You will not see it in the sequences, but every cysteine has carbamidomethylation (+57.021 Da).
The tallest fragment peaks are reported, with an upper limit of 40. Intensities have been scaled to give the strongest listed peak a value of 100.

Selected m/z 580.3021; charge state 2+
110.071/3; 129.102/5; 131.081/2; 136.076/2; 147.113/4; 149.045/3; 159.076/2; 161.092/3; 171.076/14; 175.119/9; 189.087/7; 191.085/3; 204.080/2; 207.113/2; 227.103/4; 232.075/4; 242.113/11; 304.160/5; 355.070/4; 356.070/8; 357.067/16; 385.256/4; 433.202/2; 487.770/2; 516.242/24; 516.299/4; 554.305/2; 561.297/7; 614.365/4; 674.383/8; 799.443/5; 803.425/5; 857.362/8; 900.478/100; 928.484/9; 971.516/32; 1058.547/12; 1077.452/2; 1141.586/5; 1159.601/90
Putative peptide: TSAPELKEER
Assignment confidence: 0.99
PTMs: none
Formula: C48H82N14O19
Bond coverage: 9 of 9
Order not shown by the fragments: none
Marked peaks: y1 175.119 | y2 304.160 | y3 433.202 | y4 561.297 | y5 674.383 | y6 803.425 | y7 900.478 | y8 971.516 | y9 1058.547 | b2 189.087 | b2-H2O 171.076 | b3-H2O 242.113 | a2 161.092 | precursor 1159.601 | internal-SA-CO 131.081 | internal-SA 159.076 | internal-PE 227.103

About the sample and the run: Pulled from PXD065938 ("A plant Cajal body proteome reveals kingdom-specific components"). Sample: Nicotiana benthamiana. The sample: material: leaf nuclear fractions and isolated Cajal bodies; extract: fluorescence-activated sorted nuclei and particles, crosslink reversed; method: label-free, Orbitrap Exploris 480, top20 HCD; pooled peak list. Proteolysis: trypsin. Fragments with a clear isotope pattern were recalculated as singly charged ions.